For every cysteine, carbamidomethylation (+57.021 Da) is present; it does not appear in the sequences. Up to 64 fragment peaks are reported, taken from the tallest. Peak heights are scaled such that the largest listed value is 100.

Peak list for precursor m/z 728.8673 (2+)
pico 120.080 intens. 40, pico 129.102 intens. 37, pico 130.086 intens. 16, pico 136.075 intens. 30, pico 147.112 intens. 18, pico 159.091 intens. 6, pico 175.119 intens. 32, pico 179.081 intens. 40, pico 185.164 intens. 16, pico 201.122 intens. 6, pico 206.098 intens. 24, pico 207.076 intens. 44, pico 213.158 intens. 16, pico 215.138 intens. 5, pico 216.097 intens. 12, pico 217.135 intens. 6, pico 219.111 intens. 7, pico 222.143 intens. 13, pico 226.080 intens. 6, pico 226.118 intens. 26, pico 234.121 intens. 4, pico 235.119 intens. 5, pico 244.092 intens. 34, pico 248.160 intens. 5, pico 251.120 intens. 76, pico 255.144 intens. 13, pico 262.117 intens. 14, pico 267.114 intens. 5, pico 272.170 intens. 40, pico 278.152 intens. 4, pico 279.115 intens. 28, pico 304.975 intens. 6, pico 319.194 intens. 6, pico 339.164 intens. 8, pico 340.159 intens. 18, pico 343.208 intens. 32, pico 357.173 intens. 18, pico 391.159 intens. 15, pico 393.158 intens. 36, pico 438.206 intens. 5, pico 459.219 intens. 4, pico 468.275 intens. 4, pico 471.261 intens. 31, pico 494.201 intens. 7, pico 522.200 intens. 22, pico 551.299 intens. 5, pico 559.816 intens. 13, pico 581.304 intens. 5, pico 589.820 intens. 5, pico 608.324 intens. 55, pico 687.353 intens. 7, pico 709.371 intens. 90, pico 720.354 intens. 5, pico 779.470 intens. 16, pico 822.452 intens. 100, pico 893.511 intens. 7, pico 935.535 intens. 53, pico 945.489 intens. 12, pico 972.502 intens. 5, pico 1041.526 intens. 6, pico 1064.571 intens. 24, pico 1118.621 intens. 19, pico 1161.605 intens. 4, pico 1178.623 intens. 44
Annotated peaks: 175.12 -> y1 +R; 272.17 -> y2 +P; 343.21 -> y3 +A; 471.26 -> y4 +Q; 608.32 -> y5 +H; 709.37 -> y6 +T; 822.45 -> y7 +L; 935.54 -> y8 +L; 468.28 -> y8^2; 1064.57 -> y9 +E; 1178.62 -> y10 +N; 589.82 -> y10^2; 279.12 -> b2 +MF; 393.16 -> b3 +N; 522.20 -> b4 +E; 255.14 -> y2-17; 1161.61 -> y10-17; 581.30 -> y10-17^2; 251.12 -> a2; 494.20 -> a4; 720.35 -> parent-17^2; 215.14 -> LT internal; 216.10 -> NE-28 internal; 226.08 -> NE-18 internal; 234.12 -> FN-28 internal; 244.09 -> NE internal; 262.12 -> FN internal; 339.16 -> NEL-18 internal; 357.17 -> NEL internal; 391.16 -> FNE internal; 438.21 -> THQA internal; 120.08 -> imm(F)
Match: MFNELLTHQAPR (prob. 0.99)
Calculated monoisotopic mass: 1455.7293 Da; Precursor error: -6.3 ppm; Intensity explained: 66%; Bonds covered: 10 of 11; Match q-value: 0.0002; Organism: Mus musculus; Order taken from the database: M1-F2

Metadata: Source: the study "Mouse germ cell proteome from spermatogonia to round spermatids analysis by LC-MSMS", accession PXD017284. Organism(s): Mus musculus. Conditions of this sample: material: male germ cells; fraction: fraction 4. The protease used was trypsin. Acquired on Q Exactive HF with HCD.